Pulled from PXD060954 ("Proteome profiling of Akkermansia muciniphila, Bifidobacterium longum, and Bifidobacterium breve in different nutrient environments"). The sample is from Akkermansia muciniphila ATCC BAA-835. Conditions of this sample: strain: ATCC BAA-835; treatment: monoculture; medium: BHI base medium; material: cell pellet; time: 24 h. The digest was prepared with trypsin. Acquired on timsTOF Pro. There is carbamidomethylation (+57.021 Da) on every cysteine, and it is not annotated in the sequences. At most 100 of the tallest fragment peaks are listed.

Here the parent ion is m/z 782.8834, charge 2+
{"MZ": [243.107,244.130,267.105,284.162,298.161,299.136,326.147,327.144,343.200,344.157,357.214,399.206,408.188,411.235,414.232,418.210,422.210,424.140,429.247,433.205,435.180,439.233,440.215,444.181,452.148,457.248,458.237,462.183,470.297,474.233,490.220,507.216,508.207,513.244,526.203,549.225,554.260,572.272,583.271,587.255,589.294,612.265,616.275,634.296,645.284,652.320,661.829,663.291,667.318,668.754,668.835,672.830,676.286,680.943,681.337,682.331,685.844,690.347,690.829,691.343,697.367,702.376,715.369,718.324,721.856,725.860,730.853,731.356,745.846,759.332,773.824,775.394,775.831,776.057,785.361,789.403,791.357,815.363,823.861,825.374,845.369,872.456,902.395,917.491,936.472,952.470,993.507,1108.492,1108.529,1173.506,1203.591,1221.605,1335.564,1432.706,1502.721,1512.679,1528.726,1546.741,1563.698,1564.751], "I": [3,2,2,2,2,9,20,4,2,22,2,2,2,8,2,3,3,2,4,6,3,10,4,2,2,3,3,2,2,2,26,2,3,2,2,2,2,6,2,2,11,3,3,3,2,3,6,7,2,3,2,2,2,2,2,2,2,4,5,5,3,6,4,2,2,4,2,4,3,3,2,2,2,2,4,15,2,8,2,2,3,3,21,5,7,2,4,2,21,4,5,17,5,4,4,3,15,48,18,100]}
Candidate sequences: {"NAGTIN(+0.98)GFSLVGDGNK": "99%"}
Formula: C66H105N19O25
Theoretical neutral mass: 1563.7529 Da
Precursor error: -0.4 ppm
Intensity explained: 52%
Bond coverage: 12 of 15
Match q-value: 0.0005
From protein: Outer membrane autotransporter barrel domain protein (Amuc_0584, B2UPE4)
Residues the ladder does not order: D13-K16
Explained peaks: y4+ (433.205), y5+ (490.220), y6+ (589.294), y7+ (702.376), y8+ (789.403), y9+ (936.472), y10+ (993.507), y11+ (1108.529), y12+ (1221.605), y13++ (661.829), y14++ (690.347), y15++ (725.860), b3+ (243.107), b4+ (344.157), b5+ (457.248), b6+ (572.272), y2-NH3+ (244.130), y12-H2O+ (1203.591), y14-H2O++ (681.337), y15-H2O+ (1432.706), b4-H2O+ (326.147), b5-H2O+ (439.233), b5-NH3+ (440.215), b6-H2O+ (554.260), b7-NH3+ (612.265), b8-NH3+ (759.332), b9-H2O+ (845.369), a5+ (429.247), prec+ (1564.751), internal-AGTI (343.200), internal-SLVG (357.214)